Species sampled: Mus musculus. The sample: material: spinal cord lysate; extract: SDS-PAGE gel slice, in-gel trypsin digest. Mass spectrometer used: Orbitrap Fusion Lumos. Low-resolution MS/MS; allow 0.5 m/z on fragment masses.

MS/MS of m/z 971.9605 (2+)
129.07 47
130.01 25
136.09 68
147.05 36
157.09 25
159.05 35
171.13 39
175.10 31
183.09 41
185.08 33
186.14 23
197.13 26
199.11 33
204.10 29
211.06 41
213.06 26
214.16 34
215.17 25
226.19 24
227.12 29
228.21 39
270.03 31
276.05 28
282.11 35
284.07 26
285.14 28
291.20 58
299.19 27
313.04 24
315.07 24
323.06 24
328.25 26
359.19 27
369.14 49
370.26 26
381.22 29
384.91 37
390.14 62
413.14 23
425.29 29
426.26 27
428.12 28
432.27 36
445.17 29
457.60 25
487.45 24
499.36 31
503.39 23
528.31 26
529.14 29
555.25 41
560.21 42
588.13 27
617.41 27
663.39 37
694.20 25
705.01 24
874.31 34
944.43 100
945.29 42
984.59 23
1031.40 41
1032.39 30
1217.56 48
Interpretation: IGVGAM(ox)T(ph)WSPLACGIVSGK
How sure: likely
Could also be: IGVGAM(ox)TWS(ph)PLACGIVSGK, unlikely
Protein match: Voltage-gated potassium channel subunit beta-2 (Kcnab2, P62482); Position in protein: 236-254; Taxon: Mus musculus
Assigned peaks, taking the likeliest candidate: 129.07 (y1-H2O), 147.05 (y1), 159.05 (W immonium), 171.13 (b2), 204.10 (y2), 270.03 (b3), 291.20 (y3), 299.19 (a4), 390.14 (y4), 503.39 (y5), 560.21 (y6), 663.39 (y7), 944.43 (y10), 945.29 (y10 isotope), 1031.40 (y11), 1032.39 (y11 isotope), 1217.56 (y12)